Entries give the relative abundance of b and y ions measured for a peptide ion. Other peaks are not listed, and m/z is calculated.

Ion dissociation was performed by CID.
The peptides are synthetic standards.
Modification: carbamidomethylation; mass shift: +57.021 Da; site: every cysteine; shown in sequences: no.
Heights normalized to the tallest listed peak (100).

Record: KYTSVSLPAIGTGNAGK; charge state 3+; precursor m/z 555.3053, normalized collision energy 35
<pre>
- [204.134]=1 <y2>
- [359.198]=6 <y8^2>
- [389.214]=3 <y4>
- [390.219]=4 <b7^2>
- [438.745]=13 <b8^2>
- [443.243]=49 <y10^2>
- [446.236]=21 <y5>
- [474.263]=24 <b9^2>
- [480.245]=3 <b4>
- [499.785]=3 <y11^2>
- [530.805]=100 <b10^2>
- [543.301]=24 <y12^2>
- [547.283]=23 <y6>
- [579.314]=6 <b5>
- [604.305]=73 <y7>
- [609.840]=24 <b12^2>
- [636.351]=2 <y14^2>
- [638.351]=6 <b13^2>
- [666.346]=8 <b6>
- [686.875]=2 <y15^2>
- [695.372]=4 <b14^2>
- [717.389]=10 <y8>
- [730.891]=6 <b15^2>
- [759.402]=5 <b16^2>
- [768.407]=3 <y16^2>
- [779.430]=61 <b7>
- [788.426]=4 <y9>
- [885.479]=8 <y10>
- [947.520]=18 <b9>
- [1060.604]=1 <b10>
</pre>

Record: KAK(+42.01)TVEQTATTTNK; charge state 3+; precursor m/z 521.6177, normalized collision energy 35
<pre>
- [200.139]=1 <b2>
- [261.156]=5 <y2>
- [282.653]=2 <y5^2>
- [285.684]=4 <b5^2>
- [318.172]=3 <y6^2>
- [350.205]=22 <b6^2>
- [362.203]=16 <y3>
- [368.695]=10 <y7^2>
- [370.245]=12 <b3>
- [414.235]=17 <b7^2>
- [432.725]=15 <y8^2>
- [463.251]=26 <y4>
- [464.759]=83 <b8^2>
- [471.293]=10 <b4>
- [497.246]=7 <y9^2>
- [500.277]=32 <b9^2>
- [546.780]=3 <y10^2>
- [550.801]=27 <b10^2>
- [564.299]=100 <y5>
- [570.361]=31 <b5>
- [597.304]=4 <y11^2>
- [601.325]=9 <b11^2>
- [635.336]=59 <y6>
- [651.849]=5 <b12^2>
- [682.357]=3 <y12^2>
- [699.404]=38 <b6>
- [708.870]=17 <b13^2>
- [717.875]=1 <y13^2>
- [736.384]=25 <y7>
- [827.462]=13 <b7>
- [864.442]=5 <y8>
- [928.510]=4 <b8>
- [999.547]=1 <b9>
</pre>

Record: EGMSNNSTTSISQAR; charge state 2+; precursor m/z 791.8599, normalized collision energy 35
<pre>
- [246.156]=8 <y2>
- [318.112]=4 <b3>
- [374.215]=6 <y3>
- [381.709]=1 <y7^2>
- [405.144]=3 <b4>
- [461.247]=70 <y4>
- [519.187]=9 <b5>
- [532.770]=1 <y10^2>
- [574.331]=19 <y5>
- [633.230]=10 <b6>
- [661.363]=40 <y6>
- [698.828]=13 <y13^2>
- [720.262]=4 <b7>
- [727.339]=100 <y14^2>
- [762.410]=52 <y7>
- [863.458]=26 <y8>
- [950.490]=25 <y9>
- [1009.389]=5 <b10>
- [1064.533]=14 <y10>
- [1122.473]=3 <b11>
- [1178.576]=10 <y11>
- [1265.608]=6 <y12>
- [1408.601]=3 <b14>
</pre>

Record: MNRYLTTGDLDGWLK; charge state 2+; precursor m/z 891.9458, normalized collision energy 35
<pre>
- [260.197]=5 <y2>
- [402.192]=8 <b3>
- [446.276]=4 <y3>
- [452.232]=2 <y8^2>
- [469.232]=1 <b8^2>
- [502.756]=2 <y9^2>
- [503.298]=81 <y4>
- [553.280]=1 <y10^2>
- [565.255]=5 <b4>
- [583.287]=2 <b10^2>
- [618.325]=8 <y5>
- [640.801]=3 <b11^2>
- [669.311]=2 <b12^2>
- [678.339]=21 <b5>
- [691.354]=2 <y12^2>
- [731.409]=62 <y6>
- [762.351]=11 <b13^2>
- [769.404]=7 <y13^2>
- [779.387]=12 <b6>
- [818.893]=12 <b14^2>
- [826.426]=4 <y14^2>
- [846.436]=8 <y7>
- [880.435]=9 <b7>
- [903.457]=7 <y8>
- [937.456]=5 <b8>
- [1004.505]=12 <y9>
- [1052.483]=84 <b9>
- [1105.552]=19 <y10>
- [1165.567]=13 <b10>
- [1218.636]=7 <y11>
- [1280.594]=100 <b11>
- [1337.615]=17 <b12>
- [1381.700]=10 <y12>
- [1523.695]=26 <b13>
- [1636.779]=20 <b14>
</pre>

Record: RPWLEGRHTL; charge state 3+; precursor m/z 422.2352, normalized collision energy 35
<pre>
- [132.102]=9 <y1>
- [185.608]=6 <y3^2>
- [233.150]=22 <y2>
- [254.161]=49 <b2>
- [263.658]=9 <y4^2>
- [277.166]=3 <b4^2>
- [292.169]=80 <y5^2>
- [341.687]=13 <b5^2>
- [356.690]=33 <y6^2>
- [370.208]=5 <y3>
- [413.233]=92 <y7^2>
- [440.240]=35 <b3>
- [448.248]=8 <b7^2>
- [506.272]=36 <y8^2>
- [516.778]=100 <b8^2>
- [526.310]=5 <y4>
- [553.325]=18 <b4>
- [554.799]=14 <y9^2>
- [567.302]=50 <b9^2>
- [583.331]=23 <y5>
- [682.367]=43 <b5>
- [712.374]=25 <y6>
- [825.458]=1 <y7>
- [895.490]=2 <b7>
</pre>

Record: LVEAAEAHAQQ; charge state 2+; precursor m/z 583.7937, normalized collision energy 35
<pre>
- [213.160]=12 <b2>
- [275.135]=2 <y2>
- [342.202]=7 <b3>
- [346.172]=3 <y3>
- [377.678]=2 <y7^2>
- [411.211]=1 <b8^2>
- [413.239]=9 <b4>
- [446.730]=1 <b9^2>
- [477.717]=14 <y9^2>
- [483.231]=100 <y4>
- [484.277]=16 <b5>
- [510.759]=17 <b10^2>
- [527.252]=19 <y10^2>
- [554.268]=16 <y5>
- [613.319]=7 <b6>
- [683.311]=22 <y6>
- [684.356]=12 <b7>
- [754.348]=24 <y7>
- [821.415]=5 <b8>
- [825.385]=21 <y8>
- [892.452]=6 <b9>
- [954.428]=40 <y9>
- [1020.511]=44 <b10>
</pre>

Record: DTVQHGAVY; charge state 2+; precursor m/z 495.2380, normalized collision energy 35
<pre>
- [182.081]=43 <y1>
- [217.082]=2 <b2>
- [281.150]=34 <y2>
- [355.167]=1 <b7^2>
- [387.201]=4 <y7^2>
- [404.701]=13 <b8^2>
- [437.725]=2 <y8^2>
- [444.209]=1 <b4>
- [546.267]=3 <y5>
- [581.268]=2 <b5>
- [674.326]=4 <y6>
- [709.326]=46 <b7>
- [773.394]=5 <y7>
- [808.395]=100 <b8>
</pre>

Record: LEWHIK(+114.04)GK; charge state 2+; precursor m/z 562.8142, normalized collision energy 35
<pre>
- [204.134]=5 <y2>
- [243.134]=9 <b2>
- [348.711]=7 <y5^2>
- [429.213]=5 <b3>
- [441.751]=100 <y6^2>
- [446.272]=31 <y3>
- [489.761]=1 <b7^2>
- [506.272]=13 <y7^2>
- [566.272]=2 <b4>
- [679.356]=18 <b5>
- [696.415]=36 <y5>
- [882.494]=25 <y6>
- [921.494]=11 <b6>
- [978.516]=3 <b7>
- [1011.537]=1 <y7>
</pre>

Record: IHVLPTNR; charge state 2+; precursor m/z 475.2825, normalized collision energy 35
<pre>
- [175.119]=2 <y1>
- [251.150]=57 <b2>
- [350.219]=41 <b3>
- [390.210]=4 <y3>
- [418.741]=44 <y7^2>
- [463.303]=15 <b4>
- [487.262]=35 <y4>
- [600.346]=50 <y5>
- [699.415]=100 <y6>
</pre>

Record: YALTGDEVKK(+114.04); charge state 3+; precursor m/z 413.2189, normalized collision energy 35
<pre>
- [235.108]=26 <b2>
- [244.663]=3 <y3^2>
- [261.156]=3 <y1>
- [309.184]=2 <y4^2>
- [348.192]=7 <b3>
- [366.698]=4 <y5^2>
- [389.251]=5 <y2>
- [395.209]=18 <y6^2>
- [445.733]=23 <y7^2>
- [449.239]=4 <b4>
- [488.319]=6 <y3>
- [489.251]=2 <b9^2>
- [502.275]=100 <y8^2>
- [506.261]=3 <b5>
- [537.793]=8 <y9^2>
- [617.362]=2 <y4>
- [621.288]=1 <b6>
- [732.389]=1 <y5>
- [789.410]=5 <y6>
</pre>

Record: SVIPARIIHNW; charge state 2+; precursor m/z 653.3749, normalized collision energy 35
<pre>
- [205.097]=8 <y1>
- [300.192]=2 <b3>
- [319.140]=5 <y2>
- [455.256]=1 <y7^2>
- [456.199]=8 <y3>
- [494.309]=9 <b9^2>
- [503.783]=27 <y8^2>
- [551.330]=100 <b10^2>
- [560.325]=19 <y9^2>
- [569.283]=3 <y4>
- [609.859]=2 <y10^2>
- [624.383]=4 <b6>
- [682.367]=1 <y5>
- [737.467]=4 <b7>
- [838.468]=1 <y6>
- [850.551]=13 <b8>
- [909.505]=1 <y7>
- [987.610]=12 <b9>
- [1006.558]=20 <y8>
- [1101.653]=14 <b10>
- [1119.642]=2 <y9>
</pre>

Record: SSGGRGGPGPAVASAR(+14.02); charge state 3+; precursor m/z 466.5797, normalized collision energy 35
<pre>
- [175.071]=9 <b2>
- [189.135]=3 <y1>
- [209.624]=1 <y4^2>
- [259.158]=4 <y5^2>
- [260.172]=11 <y2>
- [289.114]=1 <b4>
- [294.677]=2 <y6^2>
- [328.659]=4 <b8^2>
- [343.203]=42 <y7^2>
- [347.204]=90 <y3>
- [357.170]=11 <b9^2>
- [371.714]=2 <y8^2>
- [405.696]=16 <b10^2>
- [418.241]=81 <y4>
- [420.240]=40 <y9^2>
- [441.215]=63 <b11^2>
- [445.215]=30 <b5>
- [448.751]=27 <y10^2>
- [477.262]=21 <y11^2>
- [490.749]=67 <b12^2>
- [502.237]=1 <b6>
- [517.309]=67 <y5>
- [526.268]=100 <b13^2>
- [555.312]=4 <y12^2>
- [559.258]=6 <b7>
- [569.784]=22 <b14^2>
- [583.823]=9 <y13^2>
- [588.346]=11 <y6>
- [605.302]=4 <b15^2>
- [612.334]=90 <y14^2>
- [655.850]=8 <y15^2>
- [656.311]=5 <b8>
- [685.399]=6 <y7>
- [713.333]=17 <b9>
- [742.421]=3 <y8>
- [839.473]=8 <y9>
- [881.422]=8 <b11>
</pre>